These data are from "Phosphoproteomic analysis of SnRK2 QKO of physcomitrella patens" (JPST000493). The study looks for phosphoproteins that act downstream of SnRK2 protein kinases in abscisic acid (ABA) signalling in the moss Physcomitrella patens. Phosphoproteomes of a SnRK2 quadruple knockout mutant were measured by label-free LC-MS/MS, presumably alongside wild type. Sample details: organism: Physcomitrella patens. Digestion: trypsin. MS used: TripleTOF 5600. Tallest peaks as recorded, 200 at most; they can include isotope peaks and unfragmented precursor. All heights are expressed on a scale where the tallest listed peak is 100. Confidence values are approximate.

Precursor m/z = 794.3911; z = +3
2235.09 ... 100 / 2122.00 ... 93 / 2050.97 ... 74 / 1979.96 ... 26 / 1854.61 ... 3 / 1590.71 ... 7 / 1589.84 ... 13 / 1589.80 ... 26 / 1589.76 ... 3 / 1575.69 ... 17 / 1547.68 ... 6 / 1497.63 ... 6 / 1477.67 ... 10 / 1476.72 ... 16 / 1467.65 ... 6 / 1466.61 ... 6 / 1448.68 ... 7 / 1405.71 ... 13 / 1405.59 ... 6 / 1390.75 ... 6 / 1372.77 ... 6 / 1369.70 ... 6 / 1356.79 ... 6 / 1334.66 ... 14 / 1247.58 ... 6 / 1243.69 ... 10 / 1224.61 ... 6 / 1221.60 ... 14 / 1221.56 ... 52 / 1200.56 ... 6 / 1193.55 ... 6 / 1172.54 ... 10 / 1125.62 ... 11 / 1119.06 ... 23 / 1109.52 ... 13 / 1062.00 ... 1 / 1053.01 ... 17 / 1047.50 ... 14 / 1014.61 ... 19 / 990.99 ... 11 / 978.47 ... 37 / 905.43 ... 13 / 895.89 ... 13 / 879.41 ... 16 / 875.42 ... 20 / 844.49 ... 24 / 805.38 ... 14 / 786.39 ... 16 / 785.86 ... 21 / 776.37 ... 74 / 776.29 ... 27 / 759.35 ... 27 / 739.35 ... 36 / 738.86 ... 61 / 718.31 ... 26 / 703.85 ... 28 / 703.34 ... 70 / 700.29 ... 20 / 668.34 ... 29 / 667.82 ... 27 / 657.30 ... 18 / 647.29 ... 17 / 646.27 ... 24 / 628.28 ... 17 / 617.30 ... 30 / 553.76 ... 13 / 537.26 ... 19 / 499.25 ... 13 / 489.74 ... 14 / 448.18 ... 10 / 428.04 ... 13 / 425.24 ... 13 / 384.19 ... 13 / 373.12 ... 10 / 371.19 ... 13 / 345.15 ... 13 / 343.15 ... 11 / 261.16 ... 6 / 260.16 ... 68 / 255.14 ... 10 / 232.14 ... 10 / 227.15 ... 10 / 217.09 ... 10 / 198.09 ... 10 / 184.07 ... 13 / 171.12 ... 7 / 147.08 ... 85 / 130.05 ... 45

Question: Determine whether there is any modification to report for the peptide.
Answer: Yes, as follows: carbamidomethylation on C17.

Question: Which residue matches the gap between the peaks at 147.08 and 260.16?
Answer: Spacing 113.08 -> leucine or isoleucine (L/I), residue mass 113.08.

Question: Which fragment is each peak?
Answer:
mz,ion
130.05,y1-NH3
147.08,y1
260.16,y2
261.16,y2 13C
489.74,b9(2+)
553.76,b11(2+)
667.82,b13(2+)
703.34,b14(2+)
738.86,b15(2+)
786.39,b16-H2O(2+)
875.42,b17(2+)
879.41,b8
905.43,y8
978.47,b9
1047.50,y10
1221.56,b12
1334.66,b13
1405.71,b14
1476.72,b15
1589.80,b16
1979.96,b19
2050.97,b20
2122.00,b21
2235.09,b22

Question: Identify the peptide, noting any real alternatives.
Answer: IAHDTHGFVGADLAALC[Carbamidomethyl]TEAALQ (0.99)

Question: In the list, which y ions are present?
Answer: y1, y2, y8 and y10.

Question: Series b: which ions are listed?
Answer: b8, b9, b11, b12, b13, b14, b15, b16, b17, b19, b20, b21 and b22.

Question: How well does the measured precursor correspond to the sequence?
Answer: The calculated m/z equals 794.3900; accordingly, the error equals +1.4 ppm.